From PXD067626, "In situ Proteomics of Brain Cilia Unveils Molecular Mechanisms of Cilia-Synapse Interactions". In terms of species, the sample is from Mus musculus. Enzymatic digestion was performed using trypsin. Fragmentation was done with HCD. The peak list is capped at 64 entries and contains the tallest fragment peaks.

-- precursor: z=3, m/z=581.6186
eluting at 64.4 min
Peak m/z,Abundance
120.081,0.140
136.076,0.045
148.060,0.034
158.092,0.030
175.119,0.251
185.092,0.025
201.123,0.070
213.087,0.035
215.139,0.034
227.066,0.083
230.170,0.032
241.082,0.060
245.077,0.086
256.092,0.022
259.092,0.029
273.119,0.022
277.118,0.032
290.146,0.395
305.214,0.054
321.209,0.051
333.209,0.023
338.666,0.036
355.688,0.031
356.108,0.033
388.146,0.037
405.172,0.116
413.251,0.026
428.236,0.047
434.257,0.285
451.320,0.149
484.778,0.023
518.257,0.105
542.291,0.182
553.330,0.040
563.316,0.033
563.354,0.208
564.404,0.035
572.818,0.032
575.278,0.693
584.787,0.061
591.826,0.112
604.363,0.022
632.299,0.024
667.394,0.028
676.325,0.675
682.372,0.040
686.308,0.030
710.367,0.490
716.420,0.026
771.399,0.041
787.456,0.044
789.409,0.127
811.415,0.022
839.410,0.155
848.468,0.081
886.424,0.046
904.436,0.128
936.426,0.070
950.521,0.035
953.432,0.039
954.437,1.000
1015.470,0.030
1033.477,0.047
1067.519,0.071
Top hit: [TMTpro]-EFEEDLTGIDDR
Probability: 99%
Molecular formula: C68[13C]7H116N16[15N]2O29; Precursor error: +0.5 ppm; Explained intensity: 77%; Bond coverage: 10 of 11; From protein: Retinol-binding protein 1 (Rbp1, Q00915); Position in protein: 70-81; Taxon: Mus musculus; Precursor neutral mass: 1741.834 Da; Stretches of unproven order: F2-E3
Peak annotations: 175.12 (y1 +R), 290.15 (y2 +D), 405.17 (y3 +D), 518.26 (y4 +I), 575.28 (y5 +G), 676.33 (y6 +T), 338.67 (y6++), 789.41 (y7 +L), 904.44 (y8 +D), 1033.48 (y9 +E), 434.26 (b1 +[TMTpro]-E), 710.37 (b3 +FE), 839.41 (b4 +E), 954.44 (b5 +D), 1067.52 (b6 +L), 158.09 (y1-NH3), 273.12 (y2-NH3), 388.15 (y3-NH3), 771.40 (y7-H2O), 886.42 (y8-H2O), 1015.47 (y9-H2O), 563.32 (b2-H2O), 936.43 (b5-H2O), 553.33 (a2), 682.37 (a3), 811.42 (a4), 215.14 (internal-LT), 227.07 (internal-ED-H2O), 241.08 (internal-EE-H2O), 245.08 (internal-ED), 259.09 (internal-EE), 277.12 (internal-FE), 120.08 (immonium F), 305.21 (whole tag)